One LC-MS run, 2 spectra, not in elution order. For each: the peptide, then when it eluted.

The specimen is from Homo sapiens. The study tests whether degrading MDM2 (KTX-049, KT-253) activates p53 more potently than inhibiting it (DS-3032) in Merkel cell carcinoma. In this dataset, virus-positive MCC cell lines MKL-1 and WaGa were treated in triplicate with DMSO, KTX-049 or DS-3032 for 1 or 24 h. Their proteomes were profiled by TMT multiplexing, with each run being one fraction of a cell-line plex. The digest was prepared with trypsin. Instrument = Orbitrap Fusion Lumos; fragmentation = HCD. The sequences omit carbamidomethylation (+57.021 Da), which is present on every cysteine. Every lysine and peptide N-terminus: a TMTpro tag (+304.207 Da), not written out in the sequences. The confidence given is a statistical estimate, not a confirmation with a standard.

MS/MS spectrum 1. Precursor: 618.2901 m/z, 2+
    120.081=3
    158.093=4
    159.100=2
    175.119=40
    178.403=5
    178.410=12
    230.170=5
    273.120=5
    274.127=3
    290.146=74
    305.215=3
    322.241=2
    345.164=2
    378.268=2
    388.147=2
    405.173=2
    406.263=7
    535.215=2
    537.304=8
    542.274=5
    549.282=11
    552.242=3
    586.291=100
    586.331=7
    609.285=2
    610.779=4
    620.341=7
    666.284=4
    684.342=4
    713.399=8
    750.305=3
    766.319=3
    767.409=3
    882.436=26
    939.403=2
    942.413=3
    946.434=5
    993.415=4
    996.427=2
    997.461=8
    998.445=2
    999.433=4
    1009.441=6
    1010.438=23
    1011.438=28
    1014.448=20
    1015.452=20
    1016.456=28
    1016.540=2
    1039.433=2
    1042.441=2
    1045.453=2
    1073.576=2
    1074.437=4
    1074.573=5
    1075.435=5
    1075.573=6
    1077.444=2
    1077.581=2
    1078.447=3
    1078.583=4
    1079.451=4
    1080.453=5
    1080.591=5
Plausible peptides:
#1 TMM[Oxidation]FDDR | 0.95
Peak annotations:
120.081,imm(F)
158.093,y1-NH3
175.119,y1
273.120,y2-NH3
290.146,y2
305.215,cleaved tag
378.268,a1
388.147,y3-NH3
405.173,y3
406.263,b1
535.215,y4-NH3
537.304,b2
552.242,y4
586.291,precursor-CH4SO^2
609.285,precursor-H2O^2
620.341,b3-CH4SO
684.342,b3
766.319,y6-CH4SO
767.409,b4-CH4SO
882.436,b5-CH4SO
946.434,b5
997.461,b6-CH4SO
Elution time: 16.1 minutes

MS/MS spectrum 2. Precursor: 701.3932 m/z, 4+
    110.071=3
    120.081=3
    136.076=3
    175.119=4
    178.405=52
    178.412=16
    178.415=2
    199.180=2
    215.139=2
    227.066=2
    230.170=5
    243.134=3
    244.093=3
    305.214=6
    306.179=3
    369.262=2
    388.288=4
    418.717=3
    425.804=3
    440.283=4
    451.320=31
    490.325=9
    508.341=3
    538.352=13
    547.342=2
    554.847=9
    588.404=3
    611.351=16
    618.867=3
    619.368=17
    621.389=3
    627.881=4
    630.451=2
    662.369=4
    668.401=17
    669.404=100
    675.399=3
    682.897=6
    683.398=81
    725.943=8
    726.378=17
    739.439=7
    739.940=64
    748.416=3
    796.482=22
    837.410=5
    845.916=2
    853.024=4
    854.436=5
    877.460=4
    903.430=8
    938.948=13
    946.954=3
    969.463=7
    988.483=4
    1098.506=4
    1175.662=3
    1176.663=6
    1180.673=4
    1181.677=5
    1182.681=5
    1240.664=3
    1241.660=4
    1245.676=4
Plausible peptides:
#1 KLEEEQIILEDQN[Deamidated]CK | 0.99
Peak annotations:
215.139,int LE-CO
243.134,int LE
244.093,int DQ
305.214,cleaved tag
306.179,y2^2
369.262,b1^2
425.804,b2^2
451.320,y1
490.325,b3^2
554.847,b4^2
611.351,y2
619.368,b5^2
683.398,b6^2
726.378,y3
739.940,b7^2
796.482,b8^2
837.410,y4-NH3
853.024,b9^2
854.436,y4
969.463,y5
1098.506,y6
Elution time: 48.0 minutes